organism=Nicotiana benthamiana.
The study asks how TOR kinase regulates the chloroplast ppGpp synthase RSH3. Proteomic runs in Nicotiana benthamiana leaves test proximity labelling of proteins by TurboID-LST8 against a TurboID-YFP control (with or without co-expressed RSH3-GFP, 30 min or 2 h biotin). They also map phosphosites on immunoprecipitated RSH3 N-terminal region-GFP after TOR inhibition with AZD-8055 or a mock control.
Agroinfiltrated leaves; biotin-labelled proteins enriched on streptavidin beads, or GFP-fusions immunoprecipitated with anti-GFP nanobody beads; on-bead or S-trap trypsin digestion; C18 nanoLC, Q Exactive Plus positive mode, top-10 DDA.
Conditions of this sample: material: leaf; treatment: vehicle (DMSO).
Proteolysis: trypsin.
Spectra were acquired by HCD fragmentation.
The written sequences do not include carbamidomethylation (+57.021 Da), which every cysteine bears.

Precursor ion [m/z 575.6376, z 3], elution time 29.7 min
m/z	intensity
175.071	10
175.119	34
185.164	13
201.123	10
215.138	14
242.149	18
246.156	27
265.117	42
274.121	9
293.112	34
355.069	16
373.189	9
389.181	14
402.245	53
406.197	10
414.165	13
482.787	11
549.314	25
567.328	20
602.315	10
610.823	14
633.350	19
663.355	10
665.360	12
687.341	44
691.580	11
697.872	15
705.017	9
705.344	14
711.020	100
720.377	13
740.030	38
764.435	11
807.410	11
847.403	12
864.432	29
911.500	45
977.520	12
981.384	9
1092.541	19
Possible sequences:
* YELVKDIGSGNFGVAR | 0.99
Modified residues: none
Molecular formula: C77H121N21O24
Calculated mass: 1723.8893 Da
Cleavages seen: 13 of 15
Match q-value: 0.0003
Order not shown by the fragments: Y1-E2, G13-V14
Ion assignments: [(175.119, "y(1)"), (246.156, "y(2)"), (265.117, "a(2)"), (293.112, "b(2)"), (402.245, "y(4)"), (406.197, "b(3)"), (549.314, "y(5)"), (610.823, "y(12)^2+"), (663.355, "y(6)"), (720.377, "y(7)"), (807.410, "y(8)"), (847.403, "y(9)-NH3"), (864.432, "y(9)"), (977.520, "y(10)"), (1092.541, "y(11)")]